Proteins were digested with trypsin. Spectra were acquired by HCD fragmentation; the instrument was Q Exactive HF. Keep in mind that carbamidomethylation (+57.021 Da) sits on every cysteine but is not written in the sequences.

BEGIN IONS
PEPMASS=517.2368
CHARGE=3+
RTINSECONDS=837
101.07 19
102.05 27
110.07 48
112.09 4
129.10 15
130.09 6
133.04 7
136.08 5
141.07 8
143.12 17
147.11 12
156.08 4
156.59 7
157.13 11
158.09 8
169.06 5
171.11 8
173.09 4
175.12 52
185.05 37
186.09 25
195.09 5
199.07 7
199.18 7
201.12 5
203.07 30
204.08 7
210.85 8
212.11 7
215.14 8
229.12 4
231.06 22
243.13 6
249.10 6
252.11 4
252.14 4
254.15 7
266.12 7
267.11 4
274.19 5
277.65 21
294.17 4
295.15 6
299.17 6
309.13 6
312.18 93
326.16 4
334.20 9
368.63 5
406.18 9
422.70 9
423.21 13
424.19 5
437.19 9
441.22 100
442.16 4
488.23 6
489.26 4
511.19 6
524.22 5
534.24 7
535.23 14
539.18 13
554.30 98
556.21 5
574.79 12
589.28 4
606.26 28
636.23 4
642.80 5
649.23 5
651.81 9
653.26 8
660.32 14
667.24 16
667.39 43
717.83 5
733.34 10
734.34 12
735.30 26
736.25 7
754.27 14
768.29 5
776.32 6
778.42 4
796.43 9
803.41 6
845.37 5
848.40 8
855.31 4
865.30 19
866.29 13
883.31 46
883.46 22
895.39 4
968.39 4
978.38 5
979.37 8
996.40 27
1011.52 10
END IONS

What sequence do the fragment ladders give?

The precursor m/z of 517.2368 at charge 3+ translates to a neutral mass of 1548.689 Da.

Stepping through the y ions from the C-terminus, beginning from water plus a proton (19.018):
y1 175.12: +156.10 = R
y2 312.18: +137.06 = H
y3 441.22: +129.04 = E
y4 554.30: +113.08 = L/I
y5 667.39: +113.09 = L/I
y6 796.43: +129.04 = E
y7 883.46: +87.03 = S
y8 1011.52: +128.06 = Q
Last y -> MH+ (whole peptide): 538.18 = a gap that this step does not resolve

The b ladder begins at 1.007 (a proton) and is read from the N-terminus:
b2 231.06: +230.05 = tentatively D + D
b ion 539.18: +308.12 = a gap that this step does not resolve
b ion 667.24: +128.06 = Q
b ion 754.27: +87.03 = S
b ion 883.31: +129.04 = E
b ion 996.40: +113.09 = L/I

Result: [gap 230.05][gap 308.12]QSELLEHR, incomplete where a mass is shown. L is written for L/I.

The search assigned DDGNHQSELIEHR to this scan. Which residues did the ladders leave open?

DD accounts for the 230.05 gap (calc. 230.054).
GNH accounts for the 308.12 gap (calc. 308.123).
Peptide mass: 1548.692 Da (calculated).

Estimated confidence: near certain, 99%
Peaks accounted for:
441.22	y_3
554.30	y_4
312.18	y_2
175.12	y_1
110.07	imm H
883.31	b_8
667.39	y_5
203.07	a_2
996.40	b_9
102.05	imm E
231.06	b_2
883.46	y_7
277.65	y_4^2
865.30	b_8-18
101.07	imm Q
667.24	b_6
660.32	y_11^2
754.27	b_7
539.18	b_5
866.29	b_8-17
423.21	y_3-18
574.79	y_9^2
1011.52	y_8
796.43	y_6
651.81	y_11-17^2
437.19	internal-GNHQ
334.20	y_5^2
979.37	b_9-17
215.14	internal-EL-28
158.09	y_1-17
156.59	y_2^2
266.12	internal-HQ
212.11	y_3-18^2
295.15	y_2-17
243.13	internal-EL
249.10	internal-EH-18
511.19	a_5
309.13	internal-GNH
978.38	b_9-18
424.19	y_3-17
649.23	b_6-18
717.83	y_12^2
368.63	b_7-18^2
778.42	y_6-18
112.09	imm R-17
294.17	y_2-18
442.16	b_8^2
267.11	internal-EH
252.11	internal-NH
855.31	a_8